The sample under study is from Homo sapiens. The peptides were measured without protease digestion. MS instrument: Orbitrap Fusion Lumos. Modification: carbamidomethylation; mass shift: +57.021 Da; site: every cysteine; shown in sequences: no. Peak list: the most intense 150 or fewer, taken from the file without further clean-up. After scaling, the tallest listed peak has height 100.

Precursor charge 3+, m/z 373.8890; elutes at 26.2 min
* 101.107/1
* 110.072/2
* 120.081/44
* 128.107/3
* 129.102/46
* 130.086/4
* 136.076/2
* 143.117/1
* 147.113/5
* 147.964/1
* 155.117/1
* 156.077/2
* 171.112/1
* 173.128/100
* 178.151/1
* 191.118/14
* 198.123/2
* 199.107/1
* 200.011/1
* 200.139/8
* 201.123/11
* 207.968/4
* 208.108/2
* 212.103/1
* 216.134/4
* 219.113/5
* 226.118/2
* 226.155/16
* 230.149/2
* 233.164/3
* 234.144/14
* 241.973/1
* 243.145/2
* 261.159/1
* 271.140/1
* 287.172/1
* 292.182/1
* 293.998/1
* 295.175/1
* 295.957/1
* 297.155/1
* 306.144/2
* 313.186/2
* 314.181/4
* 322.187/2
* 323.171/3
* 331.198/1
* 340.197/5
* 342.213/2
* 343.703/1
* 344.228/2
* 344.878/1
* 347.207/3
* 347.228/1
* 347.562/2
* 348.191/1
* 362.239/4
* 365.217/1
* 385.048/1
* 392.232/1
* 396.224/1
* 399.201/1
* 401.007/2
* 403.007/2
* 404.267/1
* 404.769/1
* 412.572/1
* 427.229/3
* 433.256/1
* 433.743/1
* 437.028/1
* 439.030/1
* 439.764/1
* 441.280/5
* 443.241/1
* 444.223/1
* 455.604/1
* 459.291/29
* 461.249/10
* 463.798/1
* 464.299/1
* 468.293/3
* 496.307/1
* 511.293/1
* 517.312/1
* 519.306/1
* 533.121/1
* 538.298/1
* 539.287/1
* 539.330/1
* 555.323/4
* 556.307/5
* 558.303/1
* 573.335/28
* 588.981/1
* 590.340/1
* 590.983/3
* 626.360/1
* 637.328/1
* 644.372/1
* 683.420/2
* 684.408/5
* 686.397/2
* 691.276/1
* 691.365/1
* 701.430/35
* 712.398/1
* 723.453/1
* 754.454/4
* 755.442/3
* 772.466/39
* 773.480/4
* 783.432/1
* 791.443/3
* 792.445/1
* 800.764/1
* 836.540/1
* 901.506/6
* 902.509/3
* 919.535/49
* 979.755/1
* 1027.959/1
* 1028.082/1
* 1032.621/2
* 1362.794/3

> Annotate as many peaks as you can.
147.113 y1, 234.144 y2, 362.239 y3, 459.291 y4, 230.149 y4++, 573.335 y5, 287.172 y5++, 701.430 y6, 772.466 y7, 919.535 y8, 1032.621 y9, 344.878 y9+++, 201.123 b2, 348.191 b3, 129.102 y1-H2O, 130.086 y1-NH3, 216.134 y2-H2O, 344.228 y3-H2O, 441.280 y4-H2O, 555.323 y5-H2O, 556.307 y5-NH3, 683.420 y6-H2O, 684.408 y6-NH3, 342.213 y6-H2O++, 754.454 y7-H2O, 755.442 y7-NH3, 173.128 a2, 191.118 FA-CO internal, 200.139 AK internal, 212.103 NP internal, 219.113 FA internal, 226.155 PK internal, 233.164 LF-CO internal, 243.145 KN internal, 261.159 LF internal, 295.175 PKS-H2O internal, 313.186 PKS internal, 314.181 AKN internal, 340.197 KNP internal, 347.207 FAK internal, 427.229 NPKS internal, 461.249 FAKN internal, 468.293 KNPK internal, 101.107 immonium K, 120.081 immonium F

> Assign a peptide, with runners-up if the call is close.
SLFAKNPKSK [very high, 99%]